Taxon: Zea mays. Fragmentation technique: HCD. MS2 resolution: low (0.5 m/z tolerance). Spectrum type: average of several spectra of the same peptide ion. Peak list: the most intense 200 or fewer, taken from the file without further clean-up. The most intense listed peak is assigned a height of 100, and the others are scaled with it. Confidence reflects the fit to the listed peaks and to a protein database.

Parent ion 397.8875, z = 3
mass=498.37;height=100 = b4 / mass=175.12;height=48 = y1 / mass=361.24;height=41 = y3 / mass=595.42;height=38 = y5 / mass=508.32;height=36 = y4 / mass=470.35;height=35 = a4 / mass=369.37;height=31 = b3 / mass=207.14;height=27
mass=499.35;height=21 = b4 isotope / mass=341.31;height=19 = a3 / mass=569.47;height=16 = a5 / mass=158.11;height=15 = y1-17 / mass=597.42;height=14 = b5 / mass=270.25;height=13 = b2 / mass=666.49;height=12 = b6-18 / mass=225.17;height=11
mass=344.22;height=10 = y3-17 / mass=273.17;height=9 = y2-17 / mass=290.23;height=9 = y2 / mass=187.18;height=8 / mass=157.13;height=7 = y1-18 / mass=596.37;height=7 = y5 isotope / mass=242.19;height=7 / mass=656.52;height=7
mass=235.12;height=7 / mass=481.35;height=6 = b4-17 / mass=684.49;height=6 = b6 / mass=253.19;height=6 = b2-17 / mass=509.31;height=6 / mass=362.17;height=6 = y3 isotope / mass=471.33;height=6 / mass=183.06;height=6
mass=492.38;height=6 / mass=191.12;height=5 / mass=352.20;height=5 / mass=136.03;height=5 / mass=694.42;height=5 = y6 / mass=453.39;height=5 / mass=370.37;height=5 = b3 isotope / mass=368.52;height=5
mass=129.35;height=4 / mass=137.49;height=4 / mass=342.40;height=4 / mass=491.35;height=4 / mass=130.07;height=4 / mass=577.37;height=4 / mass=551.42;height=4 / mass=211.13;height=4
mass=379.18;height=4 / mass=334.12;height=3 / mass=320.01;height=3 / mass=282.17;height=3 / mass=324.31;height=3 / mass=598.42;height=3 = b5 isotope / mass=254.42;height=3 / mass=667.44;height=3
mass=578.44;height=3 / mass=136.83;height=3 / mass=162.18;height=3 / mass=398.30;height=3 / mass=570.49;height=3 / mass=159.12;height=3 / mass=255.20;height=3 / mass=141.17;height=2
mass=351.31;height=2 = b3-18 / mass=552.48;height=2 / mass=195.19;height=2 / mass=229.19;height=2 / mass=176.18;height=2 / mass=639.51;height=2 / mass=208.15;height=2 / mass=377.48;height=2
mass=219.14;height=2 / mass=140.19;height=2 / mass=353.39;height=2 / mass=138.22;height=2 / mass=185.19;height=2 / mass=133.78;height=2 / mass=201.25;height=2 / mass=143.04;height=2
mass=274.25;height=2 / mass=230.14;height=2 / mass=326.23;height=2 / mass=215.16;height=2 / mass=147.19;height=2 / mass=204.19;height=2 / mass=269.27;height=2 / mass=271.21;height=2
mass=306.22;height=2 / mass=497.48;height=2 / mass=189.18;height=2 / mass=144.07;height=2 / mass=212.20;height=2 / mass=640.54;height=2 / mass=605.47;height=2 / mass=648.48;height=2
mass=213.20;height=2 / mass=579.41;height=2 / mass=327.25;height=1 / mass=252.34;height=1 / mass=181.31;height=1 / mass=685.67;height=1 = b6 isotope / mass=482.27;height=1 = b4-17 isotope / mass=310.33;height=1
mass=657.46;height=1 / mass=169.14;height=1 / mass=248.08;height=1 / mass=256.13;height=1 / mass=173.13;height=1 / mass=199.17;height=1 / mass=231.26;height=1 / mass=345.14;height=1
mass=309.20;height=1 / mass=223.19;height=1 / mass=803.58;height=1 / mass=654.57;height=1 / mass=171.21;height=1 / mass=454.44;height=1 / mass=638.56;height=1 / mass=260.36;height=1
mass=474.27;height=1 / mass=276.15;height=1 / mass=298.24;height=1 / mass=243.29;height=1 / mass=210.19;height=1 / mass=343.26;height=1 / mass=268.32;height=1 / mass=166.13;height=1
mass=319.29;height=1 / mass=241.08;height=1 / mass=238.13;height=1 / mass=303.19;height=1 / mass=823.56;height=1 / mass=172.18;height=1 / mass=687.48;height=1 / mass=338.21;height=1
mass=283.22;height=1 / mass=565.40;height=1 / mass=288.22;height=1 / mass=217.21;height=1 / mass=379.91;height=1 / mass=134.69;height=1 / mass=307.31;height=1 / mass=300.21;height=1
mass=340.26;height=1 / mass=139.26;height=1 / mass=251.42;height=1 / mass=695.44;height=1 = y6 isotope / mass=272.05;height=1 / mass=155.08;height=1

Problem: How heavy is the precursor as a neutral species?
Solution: The value is 1190.641 Da, the product of (m/z − 1.00728) and 3.

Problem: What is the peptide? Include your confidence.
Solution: RLVEVSFADR, confident, 99%

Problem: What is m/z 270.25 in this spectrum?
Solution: m/z 270.25 is assigned as b2, that is, the first 2 residues (RL), charge 1+.

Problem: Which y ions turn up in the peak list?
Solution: y1, y2, y3, y4, y5 and y6.

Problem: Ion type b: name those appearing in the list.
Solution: b2, b3, b4, b5 and b6.